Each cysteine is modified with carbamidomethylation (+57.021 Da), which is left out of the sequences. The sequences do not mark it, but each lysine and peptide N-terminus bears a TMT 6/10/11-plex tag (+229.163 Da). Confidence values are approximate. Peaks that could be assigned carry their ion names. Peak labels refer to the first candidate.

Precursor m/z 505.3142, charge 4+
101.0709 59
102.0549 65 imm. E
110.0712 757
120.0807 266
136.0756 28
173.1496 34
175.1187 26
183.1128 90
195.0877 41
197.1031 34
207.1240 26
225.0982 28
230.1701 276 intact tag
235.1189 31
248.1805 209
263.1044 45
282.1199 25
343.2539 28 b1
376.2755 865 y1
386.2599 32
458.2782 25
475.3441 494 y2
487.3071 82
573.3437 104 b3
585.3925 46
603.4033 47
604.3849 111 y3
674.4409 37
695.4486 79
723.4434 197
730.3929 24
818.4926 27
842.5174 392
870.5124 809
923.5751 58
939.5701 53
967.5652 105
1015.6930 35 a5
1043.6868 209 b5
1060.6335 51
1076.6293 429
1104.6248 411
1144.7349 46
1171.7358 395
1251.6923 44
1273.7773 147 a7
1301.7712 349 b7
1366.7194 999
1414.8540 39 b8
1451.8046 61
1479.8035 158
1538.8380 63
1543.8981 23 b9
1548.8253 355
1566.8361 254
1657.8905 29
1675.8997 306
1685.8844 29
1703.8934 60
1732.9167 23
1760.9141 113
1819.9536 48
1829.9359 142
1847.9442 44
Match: ITELKEEIEVK (99%)
Formula: C83[13C]12H163N16[15N]3O27
Monoisotopic mass: 2017.2279 Da
Explained intensity: 26%
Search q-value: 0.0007
Precursor neutral mass: 2017.228 Da

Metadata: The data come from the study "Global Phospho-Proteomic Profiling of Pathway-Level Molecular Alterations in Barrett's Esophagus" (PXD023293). The sample material stems from Homo sapiens. Recorded for this sample: material: esophageal biopsy; multiplexed: Barrett's esophagus, paired adjacent normal and non-Barrett's control biopsies. Proteins were proteolysed with trypsin. Instrument | Q Exactive HF-X. The peak lists were processed by MaxQuant, which moves fragments of known charge to their 1+ m/z.